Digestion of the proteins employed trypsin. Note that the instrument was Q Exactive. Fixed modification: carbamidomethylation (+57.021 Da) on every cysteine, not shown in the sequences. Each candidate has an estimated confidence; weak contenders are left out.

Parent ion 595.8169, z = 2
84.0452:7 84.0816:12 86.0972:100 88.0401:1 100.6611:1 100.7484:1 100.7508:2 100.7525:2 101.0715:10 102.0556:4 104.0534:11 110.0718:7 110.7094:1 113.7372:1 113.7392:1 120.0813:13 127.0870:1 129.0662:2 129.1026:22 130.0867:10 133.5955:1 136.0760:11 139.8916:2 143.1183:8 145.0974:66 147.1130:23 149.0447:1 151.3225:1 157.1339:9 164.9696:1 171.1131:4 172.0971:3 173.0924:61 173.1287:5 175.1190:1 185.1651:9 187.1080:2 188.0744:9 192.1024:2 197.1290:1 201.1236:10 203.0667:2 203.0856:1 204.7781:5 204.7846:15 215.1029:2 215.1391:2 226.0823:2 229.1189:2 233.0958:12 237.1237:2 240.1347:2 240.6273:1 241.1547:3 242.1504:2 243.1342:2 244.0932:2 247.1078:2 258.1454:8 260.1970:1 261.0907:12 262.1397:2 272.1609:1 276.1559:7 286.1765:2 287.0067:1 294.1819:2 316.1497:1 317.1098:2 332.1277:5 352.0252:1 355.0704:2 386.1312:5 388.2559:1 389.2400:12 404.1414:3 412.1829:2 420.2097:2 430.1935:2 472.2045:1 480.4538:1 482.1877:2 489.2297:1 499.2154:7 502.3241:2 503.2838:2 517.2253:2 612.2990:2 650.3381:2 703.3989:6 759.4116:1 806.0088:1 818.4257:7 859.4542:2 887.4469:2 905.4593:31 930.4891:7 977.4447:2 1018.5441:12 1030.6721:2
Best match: TALSDNSIIEK (confidence 0.99)
Modifications: none | Theoretical neutral mass: 1189.6190 Da | Precursor mass error: +0.2 ppm | Explained intensity: 64% | Bond coverage: 8 of 10 | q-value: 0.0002 | Residues whose order the peaks leave open: T1-A2, N6-S7
Marked peaks:
86.10 immonium L/I
145.10 a2+
173.09 b2+
905.46 y8+
147.11 y1+
129.10 y1-H2O+
389.24 y3+
84.08 immonium K-NH3
1018.54 y9+
201.12 LS internal
130.09 y1-NH3+
258.15 y2-H2O+
818.43 y7+
276.16 y2+
84.05 immonium E-H2O
703.40 y6+
173.13 LS-CO internal
102.06 immonium E
404.14 SDNS internal
317.11 SDN internal
243.13 IE internal
203.07 SD internal
430.19 LSDN internal
887.45 y8-H2O+
215.14 IE-CO internal
502.32 y4+
286.18 b3+
88.04 immonium D
316.15 LSD internal
272.16 ALS internal
Probable second peptide in the scan: MEALENDLQK [z=2] - b2+ 261.09, b3+ 332.13, y3+ 388.26, y4+ 503.28, y7+ 859.45, y8+ 930.49